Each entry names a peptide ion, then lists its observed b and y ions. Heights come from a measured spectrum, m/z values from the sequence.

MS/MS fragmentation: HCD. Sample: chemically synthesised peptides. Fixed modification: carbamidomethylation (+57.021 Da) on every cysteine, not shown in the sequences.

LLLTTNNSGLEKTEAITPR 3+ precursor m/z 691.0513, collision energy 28
175.119 46 y1
227.175 500 b2
272.172 46 y2
340.259 58 b3
373.219 81 y3
441.307 23 b4
458.267 23 y8(2+)
486.303 35 y4
557.341 81 y5
607.841 23 y11(2+)
651.357 58 y12(2+)
686.383 46 y6
708.378 81 y13(2+)
757.907 23 b14(2+)
765.400 197 y14(2+)
787.431 81 y7
815.923 453 y15(2+)
866.447 813 y16(2+)
914.494 163 b9
922.989 999 y17(2+)
979.531 93 y18(2+)
1044.568 46 y9
1214.674 35 y11
1301.706 23 y12

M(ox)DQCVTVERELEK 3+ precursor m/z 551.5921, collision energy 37
147.113 739 y1
263.070 270 b2
276.155 210 y2
337.695 70 y5(2+)
389.239 120 y3
391.128 190 b3
402.217 110 y6(2+)
451.751 230 y7(2+)
502.275 999 y8(2+)
518.282 60 y4
551.159 80 b4
551.809 490 y9(2+)
631.824 519 y10(2+)
674.383 190 y5
695.853 100 y11(2+)
753.367 140 y12(2+)
803.426 460 y6
902.494 400 y7
1003.542 879 y8
1102.610 240 y9
1262.641 120 y10

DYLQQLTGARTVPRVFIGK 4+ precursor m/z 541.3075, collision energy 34
147.113 366 y1
204.134 195 y2
279.098 828 b2
317.218 24 y3
392.182 122 b3
434.266 97 y12(3+)
467.949 195 y13(3+)
505.644 268 y14(3+)
548.330 414 y15(3+)
591.016 244 y16(3+)
628.711 244 y17(3+)
650.896 195 y12(2+)
701.420 487 y13(2+)
757.962 634 y14(2+)
816.509 73 y7
821.991 999 y15(2+)
886.021 171 y16(2+)

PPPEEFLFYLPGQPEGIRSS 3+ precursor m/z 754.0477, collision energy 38
106.050 50 y1
195.113 40 b2
349.183 60 y3
373.196 110 y7(2+)
421.208 120 b4
514.262 130 y10(2+)
519.289 280 y5
550.251 200 b5
648.331 90 y6
697.319 210 b6
745.384 999 y7
782.412 160 y14(2+)
810.403 290 b7
873.442 40 y8
930.464 230 y9
957.472 390 b8
1027.517 879 y10
1120.535 160 b9
1140.601 40 y11
1233.619 50 b10

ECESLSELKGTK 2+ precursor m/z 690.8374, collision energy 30
147.113 174 y1
290.081 348 b2
305.182 391 y3
419.123 87 b3
433.277 217 y4
481.779 87 y9(2+)
506.155 43 b4
626.316 304 y11(2+)
675.404 217 y6
762.436 999 y7
875.520 391 y8
962.552 695 y9
1091.594 565 y10

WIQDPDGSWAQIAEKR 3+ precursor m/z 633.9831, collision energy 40
175.119 799 y1
252.150 30 y4(2+)
300.171 210 b2
303.214 869 y2
308.692 40 y5(2+)
408.240 40 y7(2+)
428.229 30 b3
432.257 240 y3
501.280 60 y8(2+)
503.294 819 y4
544.796 30 y9(2+)
573.307 110 y10(2+)
616.378 669 y5
630.820 60 y11(2+)
679.347 260 y12(2+)
736.860 20 y13(2+)
744.436 759 y6
815.473 999 y7
899.389 50 b8
1001.553 460 y8
1088.585 160 y9
1145.606 340 y10
1260.633 210 y11
1357.686 260 y12
1472.713 30 y13

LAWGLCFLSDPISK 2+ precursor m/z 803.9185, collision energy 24
147.113 40 y1
185.128 80 b2
234.145 150 y2
347.229 10 y3
371.208 110 b3
428.229 250 b4
444.282 440 y4
533.766 20 y9(2+)
541.313 150 b5
559.309 120 y5
590.308 30 y10(2+)
646.341 280 y6
701.344 70 b6
711.858 999 y12(2+)
747.376 70 y13(2+)
759.425 170 y7
848.412 60 b7
906.493 200 y8
961.496 50 b8
1048.528 20 b9
1066.524 370 y9
1163.555 60 b10
1179.608 90 y10
1236.629 280 y11
1373.692 20 b12
1422.709 50 y12

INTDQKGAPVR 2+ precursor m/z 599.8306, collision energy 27
175.119 180 y1
228.134 500 b2
329.182 150 b3
371.240 340 y3
442.277 110 y4
444.209 210 b4
486.267 899 y9(2+)
499.299 999 y5
543.289 949 y10(2+)
572.267 190 b5
627.394 270 y6
700.362 120 b6
755.452 460 y7
757.384 110 b7
828.421 230 b8
870.479 320 y8
971.527 450 y9

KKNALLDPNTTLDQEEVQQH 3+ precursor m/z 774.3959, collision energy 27
129.102 80 b2(2+)
156.077 360 y1
257.197 40 b2
284.135 140 y2
371.240 20 b3
392.240 60 b7(2+)
412.194 290 y3
440.766 20 b8(2+)
442.277 40 b4
449.207 50 y7(2+)
497.788 130 b9(2+)
506.720 40 y8(2+)
511.262 260 y4
548.311 230 b10(2+)
555.361 150 b5
563.262 60 y9(2+)
598.835 350 b11(2+)
613.786 50 y10(2+)
640.305 370 y5
655.377 350 b12(2+)
664.310 30 y11(2+)
668.445 350 b6
712.891 290 b13(2+)
769.348 460 y6
769.858 430 y13(2+)
776.920 170 b14(2+)
783.472 999 b7
827.371 60 y14(2+)
841.441 170 b15(2+)
897.406 210 y7
905.963 140 b16(2+)
955.497 90 b17(2+)
1012.433 729 y8
1019.526 40 b18(2+)
1083.556 60 b19(2+)
1095.616 70 b10
1125.517 300 y9
1196.663 80 b11
1226.565 130 y10
1309.747 30 b12
1327.612 40 y11
1424.774 20 b13

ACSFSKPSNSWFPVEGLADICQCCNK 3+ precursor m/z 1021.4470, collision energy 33
147.113 70 y1
232.075 340 b2
261.156 230 y2
319.107 100 b3
421.186 390 y3
466.175 80 b4
553.208 60 b5
581.217 509 y4
681.302 210 b6
709.276 270 y5
869.306 999 y6
979.430 120 b9
982.390 470 y7
1066.462 280 b10
1097.417 569 y8
1168.454 769 y9
1252.542 150 b11
1281.538 180 y10
1338.560 519 y11
1399.610 330 b12
1467.603 230 y12
1566.671 70 y13
1663.724 340 y14